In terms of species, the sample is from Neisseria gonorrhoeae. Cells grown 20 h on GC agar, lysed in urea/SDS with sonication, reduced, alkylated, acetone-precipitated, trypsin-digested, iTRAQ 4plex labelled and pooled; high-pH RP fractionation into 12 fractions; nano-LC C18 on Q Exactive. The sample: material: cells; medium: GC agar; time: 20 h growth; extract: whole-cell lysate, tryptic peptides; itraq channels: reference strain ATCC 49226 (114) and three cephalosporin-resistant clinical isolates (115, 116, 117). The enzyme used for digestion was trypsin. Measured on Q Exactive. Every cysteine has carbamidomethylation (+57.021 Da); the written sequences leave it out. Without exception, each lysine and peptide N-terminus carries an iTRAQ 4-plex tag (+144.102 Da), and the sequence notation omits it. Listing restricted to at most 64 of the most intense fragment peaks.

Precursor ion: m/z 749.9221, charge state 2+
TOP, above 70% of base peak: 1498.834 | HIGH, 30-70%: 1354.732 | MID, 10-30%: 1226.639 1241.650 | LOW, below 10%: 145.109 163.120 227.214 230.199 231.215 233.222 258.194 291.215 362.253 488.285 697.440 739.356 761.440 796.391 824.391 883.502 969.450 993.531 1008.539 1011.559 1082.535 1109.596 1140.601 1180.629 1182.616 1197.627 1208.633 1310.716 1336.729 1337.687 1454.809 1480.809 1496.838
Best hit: ITEQGEVITAK + a sodium ion in place of a proton (+21.982 Da) (site open)
Chance of being right: 90%
Protein: Phosphoenolpyruvate carboxylase (ppc, Q5F5A9)
Location: 632-642
Precursor neutral mass: 1497.830 Da
Assignments:
* 1498.834 = prec
* 1241.650 = y10
* 1011.559 = y8
* 145.109 = intact tag
* 883.502 = y7
* 1140.601 = y9
* 1180.629 = a10
* 291.215 = y1
* 824.391 = b6
* 796.391 = a6
* 1208.633 = b10
* 258.194 = b1
* 230.199 = a1
* 488.285 = b3
* 362.253 = y2